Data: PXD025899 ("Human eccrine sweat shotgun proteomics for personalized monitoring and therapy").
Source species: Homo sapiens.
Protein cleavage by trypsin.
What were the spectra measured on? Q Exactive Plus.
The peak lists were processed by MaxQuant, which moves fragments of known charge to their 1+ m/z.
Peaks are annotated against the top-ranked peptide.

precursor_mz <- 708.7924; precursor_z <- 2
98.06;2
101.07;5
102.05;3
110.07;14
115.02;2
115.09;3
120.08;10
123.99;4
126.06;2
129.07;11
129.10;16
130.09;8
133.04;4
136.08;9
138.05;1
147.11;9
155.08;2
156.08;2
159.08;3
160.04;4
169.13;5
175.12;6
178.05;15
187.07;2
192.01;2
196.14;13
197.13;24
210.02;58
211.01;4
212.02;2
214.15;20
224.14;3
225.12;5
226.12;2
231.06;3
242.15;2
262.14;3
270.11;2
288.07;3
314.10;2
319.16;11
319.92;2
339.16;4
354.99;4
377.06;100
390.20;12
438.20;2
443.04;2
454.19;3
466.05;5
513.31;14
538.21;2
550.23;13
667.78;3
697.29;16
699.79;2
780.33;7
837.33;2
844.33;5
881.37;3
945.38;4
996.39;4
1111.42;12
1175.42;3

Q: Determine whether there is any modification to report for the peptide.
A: Yes, it bears oxidation on M6 and carbamidomethylation on C8.

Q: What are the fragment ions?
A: 147.11 (y1 +K); 262.14 (y2 +D); 319.16 (y3 +G); 390.20 (y4 +A); 550.23 (y5 +C[Carbamidomethyl]); 697.29 (y6 +F); 844.33 (y7 +M[Oxidation]); 945.38 (y8 +T); 1175.42 (y10 +DD); 242.15 (b2 +QI); 129.10 (y1-H2O); 130.09 (y1-NH3); 780.33 (y7-CH4SO); 224.14 (b2-H2O); 225.12 (b2-NH3); 339.16 (b3-H2O); 454.19 (b4-H2O); 101.07 (a1); 214.15 (a2); 699.79 (parent-H2O++); 120.08 (Imm-F); 133.04 (Imm-C(cam))

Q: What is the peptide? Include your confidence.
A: QIDDTM[Oxidation]FC[Carbamidomethyl]AGDK, probability 0.99

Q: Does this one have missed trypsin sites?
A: The peptide contains none.

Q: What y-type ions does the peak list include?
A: y1, y2, y3, y4, y5, y6, y7, y8 and y10.

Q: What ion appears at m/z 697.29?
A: The ion y6 accounts for m/z 697.29: the last 6 residues (FCAGDK), charge 1+.

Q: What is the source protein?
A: Kallikrein-5 (KLK5, Q9Y337), residues 224 to 235.